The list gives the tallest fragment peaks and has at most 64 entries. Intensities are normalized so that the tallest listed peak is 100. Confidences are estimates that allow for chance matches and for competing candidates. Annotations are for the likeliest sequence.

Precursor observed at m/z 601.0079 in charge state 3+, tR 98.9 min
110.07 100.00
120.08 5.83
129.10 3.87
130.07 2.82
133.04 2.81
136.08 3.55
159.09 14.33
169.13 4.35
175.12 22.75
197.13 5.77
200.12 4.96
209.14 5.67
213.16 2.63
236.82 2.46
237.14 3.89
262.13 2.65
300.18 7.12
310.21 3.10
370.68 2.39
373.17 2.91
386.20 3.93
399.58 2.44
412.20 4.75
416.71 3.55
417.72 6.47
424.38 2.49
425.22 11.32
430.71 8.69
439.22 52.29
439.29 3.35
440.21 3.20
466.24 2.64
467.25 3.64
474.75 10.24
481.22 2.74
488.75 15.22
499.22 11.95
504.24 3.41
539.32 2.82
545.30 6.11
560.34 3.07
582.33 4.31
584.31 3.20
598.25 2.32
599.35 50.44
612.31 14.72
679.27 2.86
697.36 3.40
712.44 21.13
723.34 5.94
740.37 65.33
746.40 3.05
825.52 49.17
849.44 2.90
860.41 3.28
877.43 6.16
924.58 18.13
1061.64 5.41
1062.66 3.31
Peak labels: 110.07 [immonium H], 740.37 [b6], 439.22 [b7^2+], 599.35 [y5], 825.52 [y7], 175.12 [y1], 712.44 [y6], 924.58 [y8], 488.75 [b8^2+], 612.31 [b5], 499.22 [b4], 430.71 [b7-NH3^2+], 300.18 [y5^2+], 877.43 [b7], 545.30 [b9^2+], 723.34 [b6-NH3], 197.13 [int. PV], 209.14 [int. HV-CO], 1061.64 [y9], 200.12 [b1], 412.20 [b3], 169.13 [int. PV-CO], 582.33 [y5-NH3], 386.20 [y3-NH3], 237.14 [int. HV], 860.41 [b7-NH3], 584.31 [a5], 310.21 [int. LPV], 849.44 [a7], 481.22 [b4-H2O], 466.24 [int. SLQH], 213.16 [int. VL], 370.68 [b6^2+]
First choice: (+43.01)-RPDSLQHVLLPVLDR
Certainty: 0.80

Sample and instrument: Taxonomy: Homo sapiens. The sample: material: urine; method: Orbitrap Exploris 480, FAIMS 3 compensation voltages, 180 min gradient. The digestion used trypsin. The peptide ions were fragmented by HCD.